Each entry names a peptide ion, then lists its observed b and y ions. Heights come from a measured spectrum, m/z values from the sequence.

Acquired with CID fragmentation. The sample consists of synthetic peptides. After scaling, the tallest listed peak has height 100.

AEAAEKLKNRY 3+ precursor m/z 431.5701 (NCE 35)
<peaks>
201.087(8.00) b2
411.253(3.00) y6(2+)
475.775(2.00) y7(2+)
511.293(12.00) y8(2+)
546.812(100.00) y9(2+)
611.333(5.00) y10(2+)
</peaks>

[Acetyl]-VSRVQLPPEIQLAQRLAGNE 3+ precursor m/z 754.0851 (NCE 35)
<peaks>
242.648(2.00) b4(2+)
262.103(1.00) y2
319.125(6.00) y3
390.162(3.00) y4
503.246(1.00) y5
524.793(1.00) b9(2+)
581.335(2.00) b10(2+)
606.838(1.00) y11(2+)
612.346(2.00) b5
645.364(2.00) b11(2+)
659.347(2.00) y6
701.906(8.00) b12(2+)
719.886(1.00) y13(2+)
725.430(14.00) b6
737.425(5.00) b13(2+)
768.412(6.00) y14(2+)
787.406(2.00) y7
824.954(2.00) y15(2+)
858.443(2.00) y8
879.505(13.00) b15(2+)
936.047(37.01) b16(2+)
938.518(3.00) y17(2+)
971.527(100.00) y9
1000.076(9.00) b18(2+)
1048.579(1.00) b9
1057.097(8.00) b19(2+)
</peaks>

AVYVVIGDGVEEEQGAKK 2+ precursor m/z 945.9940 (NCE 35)
<peaks>
275.208(1.45) y2
334.176(13.05) b3
346.245(2.90) y3
403.266(4.35) y4
433.245(26.10) b4
531.325(4.35) y5
532.313(24.63) b5
537.775(5.80) y10(2+)
595.288(2.90) y11(2+)
623.799(5.80) y12(2+)
645.397(15.94) b6
660.367(8.70) y6
702.419(7.24) b7
729.875(14.49) y14(2+)
779.410(10.14) y15(2+)
789.410(14.49) y7
817.445(23.19) b8
860.941(30.44) y16(2+)
872.941(11.60) b17(2+)
874.467(13.05) b9
910.475(23.19) y17(2+)
918.453(42.04) y8
973.535(4.35) b10
1017.521(11.60) y9
1074.543(66.65) y10
1102.578(11.60) b11
1189.570(21.74) y11
1231.620(5.80) b12
1246.591(100.00) y12
1359.675(62.30) y13
1360.663(5.80) b13
1458.743(24.63) y14
1488.722(2.90) b14
1545.743(1.45) b15
1557.812(4.35) y15
1616.780(4.35) b16
1720.875(1.45) y16
1744.875(2.90) b17
</peaks>

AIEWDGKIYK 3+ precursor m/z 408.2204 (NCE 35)
<peaks>
185.128(8.00) b2
304.692(7.00) y5(2+)
455.245(5.00) y7(2+)
519.766(100.00) y8(2+)
576.308(3.00) y9(2+)
615.277(1.00) b5
</peaks>

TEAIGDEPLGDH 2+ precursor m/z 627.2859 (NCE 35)
<peaks>
231.098(17.86) b2
302.135(33.94) b3
328.125(3.57) y3
415.219(19.64) b4
472.240(3.57) b5
476.722(3.57) y9(2+)
512.241(19.64) y10(2+)
538.262(42.85) y5
576.762(3.57) y11(2+)
587.267(16.08) b6
667.305(10.71) y6
716.310(8.93) b7
782.332(14.28) y7
839.353(100.00) y8
926.447(3.57) b9
952.437(23.22) y9
1023.474(32.15) y10
</peaks>

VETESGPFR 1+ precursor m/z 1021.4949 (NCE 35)
<peaks>
419.240(2.00) y3
459.209(8.00) b4
476.262(6.00) y4
546.241(7.00) b5
563.294(56.01) y5
692.336(4.00) y6
793.384(100.00) y7
847.383(3.00) b8
922.427(1.00) y8
</peaks>

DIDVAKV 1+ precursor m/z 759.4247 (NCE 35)
<peaks>
229.118(11.00) b2
246.181(18.99) y2
317.218(32.01) y3
344.145(83.01) b3
416.287(27.00) y4
443.214(62.99) b4
514.251(100.00) b5
531.314(18.99) y5
642.346(52.00) b6
644.398(38.99) y6
</peaks>